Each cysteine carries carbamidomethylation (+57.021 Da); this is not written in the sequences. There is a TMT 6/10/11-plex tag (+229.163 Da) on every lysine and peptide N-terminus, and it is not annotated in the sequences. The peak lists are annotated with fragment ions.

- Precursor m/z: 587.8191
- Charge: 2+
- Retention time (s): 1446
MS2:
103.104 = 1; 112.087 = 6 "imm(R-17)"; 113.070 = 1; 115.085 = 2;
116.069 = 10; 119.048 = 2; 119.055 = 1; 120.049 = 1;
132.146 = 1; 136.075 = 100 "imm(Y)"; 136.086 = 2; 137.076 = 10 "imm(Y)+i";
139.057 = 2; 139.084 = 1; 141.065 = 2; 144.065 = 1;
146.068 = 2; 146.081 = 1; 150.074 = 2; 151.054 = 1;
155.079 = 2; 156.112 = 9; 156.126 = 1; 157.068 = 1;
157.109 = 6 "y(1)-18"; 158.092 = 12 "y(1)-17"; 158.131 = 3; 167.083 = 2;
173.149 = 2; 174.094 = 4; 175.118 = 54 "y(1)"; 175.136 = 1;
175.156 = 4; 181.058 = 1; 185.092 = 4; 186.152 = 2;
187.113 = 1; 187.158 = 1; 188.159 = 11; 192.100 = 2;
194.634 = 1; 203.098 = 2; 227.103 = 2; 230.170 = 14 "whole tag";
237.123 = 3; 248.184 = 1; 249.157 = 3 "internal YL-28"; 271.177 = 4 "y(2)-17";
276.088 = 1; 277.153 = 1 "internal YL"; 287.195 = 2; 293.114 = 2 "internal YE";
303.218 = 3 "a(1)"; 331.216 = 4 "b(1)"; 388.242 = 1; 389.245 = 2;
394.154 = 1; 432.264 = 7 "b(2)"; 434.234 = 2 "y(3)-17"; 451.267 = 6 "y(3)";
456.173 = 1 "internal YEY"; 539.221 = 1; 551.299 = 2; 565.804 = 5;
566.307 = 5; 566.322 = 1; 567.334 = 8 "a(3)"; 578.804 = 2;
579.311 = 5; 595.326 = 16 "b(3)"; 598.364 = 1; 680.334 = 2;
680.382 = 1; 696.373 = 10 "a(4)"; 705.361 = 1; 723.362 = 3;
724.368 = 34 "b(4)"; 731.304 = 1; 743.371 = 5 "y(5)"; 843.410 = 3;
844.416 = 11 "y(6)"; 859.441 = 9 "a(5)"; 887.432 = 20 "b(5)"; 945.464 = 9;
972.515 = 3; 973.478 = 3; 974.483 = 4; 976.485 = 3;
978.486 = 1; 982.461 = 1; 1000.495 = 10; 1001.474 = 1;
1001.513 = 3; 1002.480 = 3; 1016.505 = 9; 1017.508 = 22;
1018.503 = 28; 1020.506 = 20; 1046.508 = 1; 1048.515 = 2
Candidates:
1. TTYEYLR (confidence 90%)
Mods: only the fixed ones
Molecular formula: C51[13C]4H84N11[15N]O16
Monoisotopic mass: 1173.6233 Da
Mass error: +0.3 ppm
Share of listed intensity explained: 57%
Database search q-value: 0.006
Measured neutral mass: 1173.624 Da

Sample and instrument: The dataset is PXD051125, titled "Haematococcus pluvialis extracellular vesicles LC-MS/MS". Protease: trypsin.